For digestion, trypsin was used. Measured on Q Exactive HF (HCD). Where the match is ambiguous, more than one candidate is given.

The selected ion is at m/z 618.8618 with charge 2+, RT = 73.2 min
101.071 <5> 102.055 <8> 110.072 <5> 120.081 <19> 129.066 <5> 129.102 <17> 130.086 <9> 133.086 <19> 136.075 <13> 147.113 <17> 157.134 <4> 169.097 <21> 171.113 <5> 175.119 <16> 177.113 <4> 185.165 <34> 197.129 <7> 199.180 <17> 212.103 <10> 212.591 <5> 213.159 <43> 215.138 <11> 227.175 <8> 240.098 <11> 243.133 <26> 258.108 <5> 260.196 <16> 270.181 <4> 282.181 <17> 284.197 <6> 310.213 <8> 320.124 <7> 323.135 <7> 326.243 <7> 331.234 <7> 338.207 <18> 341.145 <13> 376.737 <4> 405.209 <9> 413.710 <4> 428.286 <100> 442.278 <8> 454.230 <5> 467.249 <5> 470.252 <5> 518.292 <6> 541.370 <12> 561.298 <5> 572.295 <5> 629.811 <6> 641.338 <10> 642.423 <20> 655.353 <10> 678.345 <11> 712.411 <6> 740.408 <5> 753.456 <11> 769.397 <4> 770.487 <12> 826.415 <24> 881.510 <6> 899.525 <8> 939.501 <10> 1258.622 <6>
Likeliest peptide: (pyro)-QLLEQTLPAIK (confidence 99%)
Calculated monoisotopic mass: 1235.7125 Da
Mass error: -2.8 ppm
Matched intensity: 40%
Cleavages seen: 8 of 10
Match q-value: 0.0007
Measured neutral mass: 1235.709 Da
Residues whose order the peaks leave open: Q1-L3
Ion assignments:
m/z 101.071: imm. Q
m/z 102.055: imm. E
m/z 129.102: y1-H2O
m/z 130.086: y1-NH3
m/z 147.113: y1
m/z 197.129: a2
m/z 260.196: y2
m/z 282.181: internal-LPA
m/z 310.213: a3
m/z 331.234: y3
m/z 338.207: b3
m/z 376.737: y7-H2O^2
m/z 428.286: y4
m/z 467.249: b4
m/z 541.370: y5
m/z 642.423: y6
m/z 678.345: b6-H2O
m/z 753.456: y7-NH3
m/z 881.510: y8-H2O
m/z 899.525: y8